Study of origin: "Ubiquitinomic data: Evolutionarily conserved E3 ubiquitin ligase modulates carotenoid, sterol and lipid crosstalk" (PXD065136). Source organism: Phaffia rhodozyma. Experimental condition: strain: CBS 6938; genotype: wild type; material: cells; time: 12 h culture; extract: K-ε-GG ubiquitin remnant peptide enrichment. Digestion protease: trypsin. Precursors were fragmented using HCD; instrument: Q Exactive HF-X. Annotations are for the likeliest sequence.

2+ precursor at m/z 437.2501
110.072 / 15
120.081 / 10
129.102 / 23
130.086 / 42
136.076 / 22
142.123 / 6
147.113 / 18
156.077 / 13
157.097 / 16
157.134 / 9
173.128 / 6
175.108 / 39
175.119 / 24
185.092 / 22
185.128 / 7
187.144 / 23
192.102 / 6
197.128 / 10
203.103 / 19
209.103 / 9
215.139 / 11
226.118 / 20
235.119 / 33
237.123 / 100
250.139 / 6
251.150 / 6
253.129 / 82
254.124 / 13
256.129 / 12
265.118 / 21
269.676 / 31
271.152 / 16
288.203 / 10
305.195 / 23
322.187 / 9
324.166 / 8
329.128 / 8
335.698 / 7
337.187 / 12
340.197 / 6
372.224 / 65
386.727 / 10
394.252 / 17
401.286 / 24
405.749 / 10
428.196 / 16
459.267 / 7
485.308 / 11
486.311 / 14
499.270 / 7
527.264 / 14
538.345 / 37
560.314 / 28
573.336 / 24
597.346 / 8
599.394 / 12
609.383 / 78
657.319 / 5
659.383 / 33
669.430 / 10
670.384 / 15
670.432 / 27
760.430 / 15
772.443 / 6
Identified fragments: imm. H at 110.07, imm. Y at 136.08, y_1 at 175.12, a_2 at 237.12, b_2 at 265.12, y_4^2 at 269.68, y_2 at 288.20, y_5^2 at 305.20, internal AHL at 322.19, y_6^2 at 386.73, y_3 at 401.29, y_4 at 538.35, y_5 at 609.38, y_6 at 772.44
Best hit: TYAHLLR 0.99
Calculated mass: 872.4868 Da
Protein: Ypt/Rab-specific GTPase-activating protein GYP7 and related proteins (A0A0F7SVH8)
Position in protein: 193-199
Order not shown by the fragments: none